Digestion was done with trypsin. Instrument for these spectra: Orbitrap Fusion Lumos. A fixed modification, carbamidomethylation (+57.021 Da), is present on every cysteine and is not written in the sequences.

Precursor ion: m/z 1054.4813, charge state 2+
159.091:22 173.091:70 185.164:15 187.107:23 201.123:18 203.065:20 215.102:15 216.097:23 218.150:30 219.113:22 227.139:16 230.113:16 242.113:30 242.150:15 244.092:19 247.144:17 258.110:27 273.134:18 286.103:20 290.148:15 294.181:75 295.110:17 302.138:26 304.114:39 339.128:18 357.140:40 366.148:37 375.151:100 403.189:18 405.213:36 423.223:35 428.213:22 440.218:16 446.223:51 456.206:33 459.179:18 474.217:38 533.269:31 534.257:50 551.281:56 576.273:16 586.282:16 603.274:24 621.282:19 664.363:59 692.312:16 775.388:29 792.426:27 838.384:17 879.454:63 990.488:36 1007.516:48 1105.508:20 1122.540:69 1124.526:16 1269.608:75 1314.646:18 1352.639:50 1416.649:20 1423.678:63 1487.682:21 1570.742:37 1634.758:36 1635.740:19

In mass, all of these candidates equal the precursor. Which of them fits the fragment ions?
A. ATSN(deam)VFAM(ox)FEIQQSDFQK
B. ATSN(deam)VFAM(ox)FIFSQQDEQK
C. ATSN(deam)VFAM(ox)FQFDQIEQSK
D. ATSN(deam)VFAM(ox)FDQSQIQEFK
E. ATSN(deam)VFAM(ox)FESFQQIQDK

D = ATSN(deam)VFAM(ox)FDQSQIQEFK.

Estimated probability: 0.99
Fragment assignments: b2 at 173.091, int N(deam)V-CO at 187.107, int SN(deam) at 203.065, int N(deam)V at 215.102, int QS at 216.097, int FA at 219.113, int QE-CO at 230.113, b3-H2O at 242.113, int QI at 242.150, int DQ at 244.092, int VF at 247.144, int QE at 258.110, int TSN(deam)-H2O at 286.103, y2 at 294.181, int M(ox)F at 295.110, int TSN(deam) at 304.114, b4-H2O at 357.140, int FAM(ox) at 366.148, b4 at 375.151, y3-H2O at 405.213, y3 at 423.223, a5 at 446.223, b5-H2O at 456.206, int DQSQ at 459.179, b5 at 474.217, y4-H2O at 533.269, y4-NH3 at 534.257, y4 at 551.281, b6-H2O at 603.274, b6 at 621.282, y5 at 664.363, y6-NH3 at 775.388, y6 at 792.426, y7 at 879.454, y8-NH3 at 990.488, y8 at 1007.516, y9-NH3 at 1105.508, y9 at 1122.540, y10 at 1269.608, y11-CH4SO at 1352.639, y11 at 1416.649, y12-CH4SO at 1423.678, y12 at 1487.682, y13-CH4SO at 1570.742, y13 at 1634.758